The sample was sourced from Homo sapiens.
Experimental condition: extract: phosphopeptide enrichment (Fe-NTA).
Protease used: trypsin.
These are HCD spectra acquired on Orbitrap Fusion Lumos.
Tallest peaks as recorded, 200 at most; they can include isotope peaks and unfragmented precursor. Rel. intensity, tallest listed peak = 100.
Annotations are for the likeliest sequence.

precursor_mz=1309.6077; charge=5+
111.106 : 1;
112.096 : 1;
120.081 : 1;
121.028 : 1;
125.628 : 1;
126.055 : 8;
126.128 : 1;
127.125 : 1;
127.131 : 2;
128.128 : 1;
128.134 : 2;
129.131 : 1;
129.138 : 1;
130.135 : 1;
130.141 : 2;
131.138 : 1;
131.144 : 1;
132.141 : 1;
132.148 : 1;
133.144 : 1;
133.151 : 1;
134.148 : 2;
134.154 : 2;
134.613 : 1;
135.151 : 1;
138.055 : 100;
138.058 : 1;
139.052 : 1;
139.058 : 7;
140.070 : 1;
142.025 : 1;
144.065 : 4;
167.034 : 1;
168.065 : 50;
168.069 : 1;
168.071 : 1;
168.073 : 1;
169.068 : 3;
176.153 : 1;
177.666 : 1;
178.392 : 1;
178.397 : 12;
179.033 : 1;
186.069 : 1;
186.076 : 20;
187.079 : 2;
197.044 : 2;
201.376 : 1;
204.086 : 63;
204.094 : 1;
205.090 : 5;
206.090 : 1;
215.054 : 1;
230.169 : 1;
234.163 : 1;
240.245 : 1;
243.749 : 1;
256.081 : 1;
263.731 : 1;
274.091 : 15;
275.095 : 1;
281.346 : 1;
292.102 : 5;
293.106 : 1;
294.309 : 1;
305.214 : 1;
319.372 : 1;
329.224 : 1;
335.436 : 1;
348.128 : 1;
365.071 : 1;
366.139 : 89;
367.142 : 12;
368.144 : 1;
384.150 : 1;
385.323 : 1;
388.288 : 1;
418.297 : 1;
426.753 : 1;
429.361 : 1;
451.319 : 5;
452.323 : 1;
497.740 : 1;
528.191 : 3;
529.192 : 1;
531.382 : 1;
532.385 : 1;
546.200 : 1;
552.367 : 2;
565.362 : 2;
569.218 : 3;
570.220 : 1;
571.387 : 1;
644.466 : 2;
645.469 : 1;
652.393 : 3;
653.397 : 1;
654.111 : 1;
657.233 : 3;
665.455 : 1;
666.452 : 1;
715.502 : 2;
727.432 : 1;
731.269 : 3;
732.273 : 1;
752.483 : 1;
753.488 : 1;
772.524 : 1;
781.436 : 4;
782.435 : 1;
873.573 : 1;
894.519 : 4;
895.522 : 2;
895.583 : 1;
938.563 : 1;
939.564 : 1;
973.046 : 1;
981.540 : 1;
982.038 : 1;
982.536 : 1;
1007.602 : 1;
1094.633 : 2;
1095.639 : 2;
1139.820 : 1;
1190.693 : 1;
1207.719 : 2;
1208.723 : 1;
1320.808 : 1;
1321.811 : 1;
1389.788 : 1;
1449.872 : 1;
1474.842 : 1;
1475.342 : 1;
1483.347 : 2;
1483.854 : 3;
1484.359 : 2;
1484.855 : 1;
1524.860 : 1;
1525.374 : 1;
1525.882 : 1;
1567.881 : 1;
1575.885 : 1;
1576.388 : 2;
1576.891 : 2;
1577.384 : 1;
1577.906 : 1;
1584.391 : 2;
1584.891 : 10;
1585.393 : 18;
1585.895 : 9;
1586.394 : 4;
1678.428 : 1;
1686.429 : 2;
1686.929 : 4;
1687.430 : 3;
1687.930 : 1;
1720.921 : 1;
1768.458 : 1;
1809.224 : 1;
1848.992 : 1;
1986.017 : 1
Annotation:
  451.319 y1 +K[+304.2071]
  565.362 y2 +N
  652.393 y3 +S
  781.436 y4 +E
  894.519 y5 +L
  1094.633 y7 +SL
  1207.719 y8 +L
  1320.808 y9 +I
  418.297 b1 +[+304.2071]-L
  531.382 b2 +L
  644.466 b3 +I
  715.502 b4 +A
  138.055 oxonium HexNAc fragment
  144.065 oxonium HexNAc fragment
  168.065 oxonium HexNAc-2H2O
  186.076 oxonium HexNAc-H2O
  204.086 oxonium HexNAc
  274.091 oxonium NeuAc-H2O
  292.102 oxonium NeuAc
  366.139 oxonium HexHexNAc
  528.191 oxonium Hex2HexNAc
  657.233 oxonium HexHexNAcNeuAc
  1483.347 Y0^2
  1584.891 Y1^2
  1686.429 Y2^2
  305.214 intact tag
  126.128 reporter ion
  127.125 reporter ion
  127.131 reporter ion
  128.128 reporter ion
  128.134 reporter ion
  129.131 reporter ion
  129.138 reporter ion
  130.135 reporter ion
  130.141 reporter ion
  131.138 reporter ion
  131.144 reporter ion
  132.141 reporter ion
  132.148 reporter ion
  133.144 reporter ion
  133.151 reporter ion
  134.148 reporter ion
  134.154 reporter ion
  135.151 reporter ion
  139.058 oxonium HexNAc fragment+i
  187.079 oxonium HexNAc-H2O+i
  205.090 oxonium HexNAc+i
  206.090 oxonium HexNAc+2i
  275.095 oxonium NeuAc-H2O+i
  293.106 oxonium NeuAc+i
  367.142 oxonium HexHexNAc+i
  368.144 oxonium HexHexNAc+2i
  452.323 y1+i
  529.192 oxonium Hex2HexNAc+i
  532.385 b2+i
  645.469 b3+i
  653.397 y3+i
  782.435 y4+i
  895.522 y5+i
  1095.639 y7+i
  1208.723 y8+i
  1321.811 y9+i
  1483.854 Y0^2+i
  1484.359 Y0^2+2i
  1484.855 Y0^2+3i
  1585.393 Y1^2+i
  1585.895 Y1^2+2i
  1586.394 Y1^2+3i
  1686.929 Y2^2+i
  1687.430 Y2^2+2i
  1687.930 Y2^2+3i
Possible sequences:
* [+304.2071]-LLIAGTNSSDLQQILSLLESNK[+304.2071] plus an N-glycan near 3576 Da; its composition is open, taking the precursor as the M+2 isotope peak - 90%
Measured neutral mass: 6543.002 Da